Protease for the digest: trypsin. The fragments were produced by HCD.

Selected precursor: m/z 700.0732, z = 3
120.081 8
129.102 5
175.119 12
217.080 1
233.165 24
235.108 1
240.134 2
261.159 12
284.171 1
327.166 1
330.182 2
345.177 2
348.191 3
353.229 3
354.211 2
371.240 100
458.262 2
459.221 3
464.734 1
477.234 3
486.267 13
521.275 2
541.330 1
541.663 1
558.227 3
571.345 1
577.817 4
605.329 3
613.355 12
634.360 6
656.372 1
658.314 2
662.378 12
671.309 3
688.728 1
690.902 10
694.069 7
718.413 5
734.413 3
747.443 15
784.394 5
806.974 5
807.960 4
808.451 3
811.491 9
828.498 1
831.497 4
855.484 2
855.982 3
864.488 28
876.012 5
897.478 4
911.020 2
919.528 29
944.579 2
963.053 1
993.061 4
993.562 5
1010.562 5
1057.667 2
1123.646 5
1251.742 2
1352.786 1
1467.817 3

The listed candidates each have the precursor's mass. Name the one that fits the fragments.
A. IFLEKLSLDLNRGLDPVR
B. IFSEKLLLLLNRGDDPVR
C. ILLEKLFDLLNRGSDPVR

The answer is B.

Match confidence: very high, 99%
Fragment matches: immonium F = 120.081, y1+ = 175.119, internal SE = 217.080, a2+ = 233.165, internal FS = 235.108, b2+ = 261.159, internal SEK-H2O = 327.166, b3-H2O+ = 330.182, internal SEK = 345.177, b3+ = 348.191, y3-H2O+ = 353.229, y3-NH3+ = 354.211, y3+ = 371.240, internal SEKL = 458.262, b4-H2O+ = 459.221, y8++ = 464.734, b4+ = 477.234, y4+ = 486.267, y9++ = 521.275, y10++ = 577.817, b5+ = 605.329, y16+++ = 613.355, y11++ = 634.360, y6+ = 658.314, y17+++ = 662.378, y12++ = 690.902, prec-H2O+++ = 694.069, b6+ = 718.413, y13++ = 747.443, b14++ = 806.974, y14++ = 811.491, b7+ = 831.497, b15-H2O++ = 855.484, b15-NH3++ = 855.982, b15++ = 864.488, y15++ = 876.012, y16-NH3++ = 911.020, y16++ = 919.528, b8+ = 944.579, y17++ = 993.061, y17++ isotope = 993.562, b9+ = 1057.667